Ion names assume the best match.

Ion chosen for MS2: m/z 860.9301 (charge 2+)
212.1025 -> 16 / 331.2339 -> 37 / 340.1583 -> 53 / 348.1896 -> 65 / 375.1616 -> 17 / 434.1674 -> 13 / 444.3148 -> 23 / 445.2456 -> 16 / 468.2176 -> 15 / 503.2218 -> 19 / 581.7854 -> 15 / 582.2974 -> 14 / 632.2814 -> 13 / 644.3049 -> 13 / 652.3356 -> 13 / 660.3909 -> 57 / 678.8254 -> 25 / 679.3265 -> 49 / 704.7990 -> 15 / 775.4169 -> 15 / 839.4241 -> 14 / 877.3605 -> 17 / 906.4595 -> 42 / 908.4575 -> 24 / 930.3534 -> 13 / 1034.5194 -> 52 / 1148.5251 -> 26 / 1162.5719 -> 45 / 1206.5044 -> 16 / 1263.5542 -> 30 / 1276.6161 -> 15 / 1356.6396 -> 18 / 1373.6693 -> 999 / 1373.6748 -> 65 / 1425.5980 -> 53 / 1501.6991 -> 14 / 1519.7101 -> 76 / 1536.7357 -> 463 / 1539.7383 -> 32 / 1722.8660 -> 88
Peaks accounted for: 331.2339 y3; 444.3148 y4; 660.3909 y6; 775.4169 y7; 906.4595 y8; 1034.5194 y9; 1162.5719 y10; 581.7854 y10(2+); 1276.6161 y11; 1373.6748 y12; 1536.7357 y13; 348.1896 b3; 445.2456 b4; 1356.6396 y12-NH3; 678.8254 y12-NH3(2+); 1519.7101 y13-NH3; 212.1025 int PN; 340.1583 int PNQ; 468.2176 int PNQQ; 503.2218 int YPNQ
Proposed sequence: AIYPNQQMDSELIAK
ID confidence: high
Mods: none
Share of listed intensity explained: 43%
Protein's organism: Caulobacter vibrioides
Observed mass: 1719.846 Da

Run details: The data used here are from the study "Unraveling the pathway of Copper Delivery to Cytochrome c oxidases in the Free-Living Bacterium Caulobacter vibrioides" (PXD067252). In terms of species, the sample is from Caulobacter vibrioides NA1000. Digest: trypsin. Which instrument? timsTOF Pro.